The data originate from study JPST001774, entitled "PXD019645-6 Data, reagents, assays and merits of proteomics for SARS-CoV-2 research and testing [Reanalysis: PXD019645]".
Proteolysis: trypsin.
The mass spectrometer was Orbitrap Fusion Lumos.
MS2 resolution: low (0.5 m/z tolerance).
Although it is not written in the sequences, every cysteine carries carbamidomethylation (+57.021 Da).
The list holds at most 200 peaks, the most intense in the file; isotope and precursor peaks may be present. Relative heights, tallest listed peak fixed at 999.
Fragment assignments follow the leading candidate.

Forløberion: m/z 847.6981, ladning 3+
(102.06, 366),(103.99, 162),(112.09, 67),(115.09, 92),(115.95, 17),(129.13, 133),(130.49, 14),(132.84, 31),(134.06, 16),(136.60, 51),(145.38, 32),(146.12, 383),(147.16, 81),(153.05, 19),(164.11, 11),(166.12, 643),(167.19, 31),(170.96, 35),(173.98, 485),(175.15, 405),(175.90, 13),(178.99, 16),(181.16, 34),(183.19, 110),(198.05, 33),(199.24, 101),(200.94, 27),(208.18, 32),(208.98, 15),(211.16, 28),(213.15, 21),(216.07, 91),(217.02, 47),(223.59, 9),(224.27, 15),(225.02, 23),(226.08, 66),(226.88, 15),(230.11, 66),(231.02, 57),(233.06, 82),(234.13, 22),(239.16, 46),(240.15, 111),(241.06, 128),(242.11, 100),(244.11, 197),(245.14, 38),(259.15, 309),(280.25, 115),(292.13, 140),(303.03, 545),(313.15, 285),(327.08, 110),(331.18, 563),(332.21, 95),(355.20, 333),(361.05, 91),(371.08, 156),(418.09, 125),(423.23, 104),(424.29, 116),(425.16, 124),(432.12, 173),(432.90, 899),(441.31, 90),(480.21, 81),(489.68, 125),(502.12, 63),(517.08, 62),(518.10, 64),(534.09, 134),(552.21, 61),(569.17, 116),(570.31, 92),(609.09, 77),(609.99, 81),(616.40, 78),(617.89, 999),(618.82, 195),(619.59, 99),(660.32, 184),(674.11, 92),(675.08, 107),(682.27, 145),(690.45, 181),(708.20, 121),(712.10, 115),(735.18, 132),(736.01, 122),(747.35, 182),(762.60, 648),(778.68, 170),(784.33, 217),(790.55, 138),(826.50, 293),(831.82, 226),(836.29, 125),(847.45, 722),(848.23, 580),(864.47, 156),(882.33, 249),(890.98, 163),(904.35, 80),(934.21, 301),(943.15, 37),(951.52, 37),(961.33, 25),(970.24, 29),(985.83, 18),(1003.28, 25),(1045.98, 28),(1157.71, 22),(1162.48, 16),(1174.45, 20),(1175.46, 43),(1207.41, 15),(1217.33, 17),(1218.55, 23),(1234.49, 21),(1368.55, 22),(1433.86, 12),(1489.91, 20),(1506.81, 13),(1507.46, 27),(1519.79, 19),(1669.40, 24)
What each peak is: {"331.18": "y2", "166.12": "y2++", "259.15": "y4++", "864.47": "y7", "432.90": "y7++", "569.17": "y9++", "1234.49": "y10", "617.89": "y10++", "682.27": "y11++", "762.60": "y12++", "826.50": "y13++", "934.21": "y15++", "747.35": "y18+++", "173.98": "b1", "303.03": "b2", "432.12": "b3", "675.08": "b5", "313.15": "y2-H2O", "146.12": "a1", "103.99": "immonium M"}
ID: (ac)-MEENESQKCEPCLPYSADRR [99%]
Elemental formula: C102H161N31O39S3
Share of listed intensity explained: 43%
Backbone bonds with an ion: 12 of 19
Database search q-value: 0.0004
Neutral mass: 2540.072 Da
Order not fixed by the main ion series: N4-E5, S6-Q7, C12-L13, P14-S16, A17-D18